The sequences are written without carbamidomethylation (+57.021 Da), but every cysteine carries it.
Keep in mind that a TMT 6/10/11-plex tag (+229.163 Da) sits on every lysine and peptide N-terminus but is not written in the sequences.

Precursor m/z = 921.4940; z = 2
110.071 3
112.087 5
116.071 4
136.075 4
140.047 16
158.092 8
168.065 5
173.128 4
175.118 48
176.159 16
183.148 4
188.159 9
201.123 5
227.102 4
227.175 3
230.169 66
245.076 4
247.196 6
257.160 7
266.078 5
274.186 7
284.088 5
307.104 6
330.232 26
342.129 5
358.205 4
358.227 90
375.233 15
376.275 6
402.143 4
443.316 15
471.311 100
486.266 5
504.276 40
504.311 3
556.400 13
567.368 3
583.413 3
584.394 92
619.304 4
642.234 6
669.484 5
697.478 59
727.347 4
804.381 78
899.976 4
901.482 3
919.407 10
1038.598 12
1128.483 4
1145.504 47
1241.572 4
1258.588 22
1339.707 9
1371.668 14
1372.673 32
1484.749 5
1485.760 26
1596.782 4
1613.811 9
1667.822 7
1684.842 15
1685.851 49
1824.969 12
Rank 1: QLILPEDGQDETVR (0.99)
Monoisotopic mass: 1840.9733 Da
Error: +0.1 ppm
Share of listed intensity explained: 75%
Bond coverage: 11 of 13
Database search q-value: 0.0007
Explained peaks: 112.087 -> imm(R-NH3), 158.092 -> y1-NH3, 173.128 -> internal-TV-CO, 175.118 -> y1, 201.123 -> internal-TV, 227.102 -> internal-PE, 227.175 -> internal-LI, 230.169 -> cleaved tag, 245.076 -> internal-ED, 257.160 -> y2-NH3, 274.186 -> y2, 330.232 -> a1, 342.129 -> internal-PED, 358.205 -> y3-NH3, 358.227 -> b1, 375.233 -> y3, 443.316 -> a2, 471.311 -> b2, 486.266 -> y4-H2O, 504.276 -> y4, 556.400 -> a3, 567.368 -> b3-NH3, 584.394 -> b3, 619.304 -> y5, 642.234 -> internal-PEDGQD, 669.484 -> a4, 697.478 -> b4, 804.381 -> y7, 919.407 -> y8, 1038.598 -> b7, 1128.483 -> y10-NH3, 1145.504 -> y10, 1258.588 -> y11, 1371.668 -> y12, 1484.749 -> y13

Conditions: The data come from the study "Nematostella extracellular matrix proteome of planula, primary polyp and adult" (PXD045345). The sample under study is from Nematostella vectensis. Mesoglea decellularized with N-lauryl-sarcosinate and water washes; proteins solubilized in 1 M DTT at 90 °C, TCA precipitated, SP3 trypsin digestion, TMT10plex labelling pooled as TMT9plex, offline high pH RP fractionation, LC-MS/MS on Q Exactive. Sample conditions: material: decellularized mesoglea (extracellular matrix). Protease for the digest: trypsin. Acquisition instrument: Q Exactive.